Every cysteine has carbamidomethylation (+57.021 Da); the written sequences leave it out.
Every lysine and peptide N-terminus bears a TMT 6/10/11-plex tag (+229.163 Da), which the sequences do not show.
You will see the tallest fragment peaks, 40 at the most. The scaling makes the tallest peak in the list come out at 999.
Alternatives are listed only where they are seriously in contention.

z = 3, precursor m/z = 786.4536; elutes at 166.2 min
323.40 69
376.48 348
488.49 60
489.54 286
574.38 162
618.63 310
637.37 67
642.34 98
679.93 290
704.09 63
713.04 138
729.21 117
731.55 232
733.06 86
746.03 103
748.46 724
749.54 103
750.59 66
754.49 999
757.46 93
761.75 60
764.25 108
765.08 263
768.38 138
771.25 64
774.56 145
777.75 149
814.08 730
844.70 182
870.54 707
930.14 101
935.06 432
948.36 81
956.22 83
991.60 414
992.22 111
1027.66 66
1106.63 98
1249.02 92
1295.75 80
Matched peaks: 376.48 is y1+ +K | 489.54 is y2+ +I | 618.63 is y3+ +E | 731.55 is y4+ +L | 844.70 is y5+ +I | 679.93 is y10++ | 574.38 is b3+ +WSA | 757.46 is b13++ | 814.08 is b14++ +I | 870.54 is b15++ +L | 935.06 is b16++ +E | 991.60 is b17++ +I | 713.04 is b12-H2O++ | 748.46 is b13-H2O++
Peptide matches:
* WSAPGSSPQLTTAILEIK - 0.90
Theoretical neutral mass: 2356.3408 Da
Mass error: -0.8 ppm
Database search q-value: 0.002
Observed mass: 2356.339 Da
Order not shown by the fragments: W1-A3, P4-P8, Q9-A13

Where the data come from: Source species: Mus musculus. Recorded for this sample: strain: Diversity Outbred; material: heart; mixed in run: 10 mice of ages 6, 12 and 18 months, both sexes. Protease: trypsin. For these measurements the instrument was Orbitrap Fusion and fragmentation was done by CID. Fragment masses are of low resolution, good to about 0.5 m/z.